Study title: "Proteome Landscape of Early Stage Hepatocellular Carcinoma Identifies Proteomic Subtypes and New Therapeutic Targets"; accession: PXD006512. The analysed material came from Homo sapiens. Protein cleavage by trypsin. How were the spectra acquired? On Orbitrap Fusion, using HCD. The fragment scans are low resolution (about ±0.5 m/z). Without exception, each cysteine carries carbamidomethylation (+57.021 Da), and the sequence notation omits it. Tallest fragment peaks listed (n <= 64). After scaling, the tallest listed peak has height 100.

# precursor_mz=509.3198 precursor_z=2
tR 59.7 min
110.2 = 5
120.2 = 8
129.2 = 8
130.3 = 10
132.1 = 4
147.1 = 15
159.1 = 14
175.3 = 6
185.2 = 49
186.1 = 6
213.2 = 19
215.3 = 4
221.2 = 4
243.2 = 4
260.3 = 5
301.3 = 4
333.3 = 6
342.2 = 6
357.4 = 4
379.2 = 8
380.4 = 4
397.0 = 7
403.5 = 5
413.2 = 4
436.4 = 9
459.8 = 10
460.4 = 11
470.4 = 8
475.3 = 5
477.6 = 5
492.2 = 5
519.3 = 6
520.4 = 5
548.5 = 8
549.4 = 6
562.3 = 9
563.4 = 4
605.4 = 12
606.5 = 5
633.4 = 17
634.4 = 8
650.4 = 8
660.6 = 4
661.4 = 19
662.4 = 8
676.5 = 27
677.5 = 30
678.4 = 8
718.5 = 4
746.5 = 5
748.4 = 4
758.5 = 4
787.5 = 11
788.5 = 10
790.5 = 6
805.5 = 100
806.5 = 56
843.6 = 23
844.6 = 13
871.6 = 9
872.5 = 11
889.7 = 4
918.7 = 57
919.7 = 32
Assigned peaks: -
Call: none found
Precursor neutral mass: 1016.625 Da